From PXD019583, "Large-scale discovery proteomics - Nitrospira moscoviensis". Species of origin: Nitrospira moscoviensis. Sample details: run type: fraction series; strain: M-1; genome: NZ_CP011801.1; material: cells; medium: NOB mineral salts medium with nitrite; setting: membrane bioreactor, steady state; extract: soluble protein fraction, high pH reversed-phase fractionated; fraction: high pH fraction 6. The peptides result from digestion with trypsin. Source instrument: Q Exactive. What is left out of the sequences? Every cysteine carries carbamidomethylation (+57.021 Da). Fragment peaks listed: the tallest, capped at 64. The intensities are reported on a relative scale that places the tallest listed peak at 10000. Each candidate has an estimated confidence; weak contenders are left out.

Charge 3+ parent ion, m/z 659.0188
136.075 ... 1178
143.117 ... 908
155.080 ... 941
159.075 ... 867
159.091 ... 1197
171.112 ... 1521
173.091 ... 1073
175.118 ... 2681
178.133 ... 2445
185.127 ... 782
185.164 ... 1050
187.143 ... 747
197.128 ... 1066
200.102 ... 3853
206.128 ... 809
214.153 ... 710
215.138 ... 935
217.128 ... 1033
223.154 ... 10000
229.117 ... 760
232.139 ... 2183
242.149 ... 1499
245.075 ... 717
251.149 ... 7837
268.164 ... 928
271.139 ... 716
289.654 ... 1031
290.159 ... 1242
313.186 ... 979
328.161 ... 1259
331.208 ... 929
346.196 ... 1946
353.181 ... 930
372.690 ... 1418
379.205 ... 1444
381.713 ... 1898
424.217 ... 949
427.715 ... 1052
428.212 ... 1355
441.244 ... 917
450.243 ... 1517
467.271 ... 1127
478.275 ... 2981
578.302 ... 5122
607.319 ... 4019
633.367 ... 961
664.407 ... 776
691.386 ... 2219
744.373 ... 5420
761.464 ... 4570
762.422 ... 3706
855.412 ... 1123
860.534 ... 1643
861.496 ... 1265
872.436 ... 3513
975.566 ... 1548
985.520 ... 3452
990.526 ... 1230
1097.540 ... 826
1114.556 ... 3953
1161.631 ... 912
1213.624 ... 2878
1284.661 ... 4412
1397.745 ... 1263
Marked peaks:
175.12: y1+
232.14: y2+
331.21: y3+
478.28: y4+
607.32: y5+
744.37: y6+
372.69: y6++
872.44: y7+
985.52: y8+
1114.56: y9+
1213.62: y10+
1284.66: y11+
1397.75: y12+
251.15: b2+
379.21: b4+
450.24: b5+
578.30: b6+
289.65: b6++
691.39: b7+
346.20: b7++
762.42: b8+
381.71: b8++
861.50: b9+
990.53: b10+
855.41: y7-NH3+
427.72: y7-H2O++
428.21: y7-NH3++
1097.54: y9-NH3+
290.16: b3-H2O+
223.15: a2+
143.12: int(LG-CO)
171.11: int(LG)
185.13: int(IA)
200.10: int(AQ)
214.15: int(QI-CO)
229.12: int(VE)
242.15: int(QI)
271.14: int(AAQ)
313.19: int(AQI)
328.16: int(GAAQ)
Hits:
1) HLGAAQIAVELQHEFVGR, probability 0.99
Elemental formula: C88H139N27O25
Calculated monoisotopic mass: 1974.0435 Da
Matched intensity: 77%
Bonds covered: 15 of 17
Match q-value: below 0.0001
Source protein: Uncharacterized protein (NITMOv2_4428, A0A0K2GIL4)
Measured neutral mass: 1974.035 Da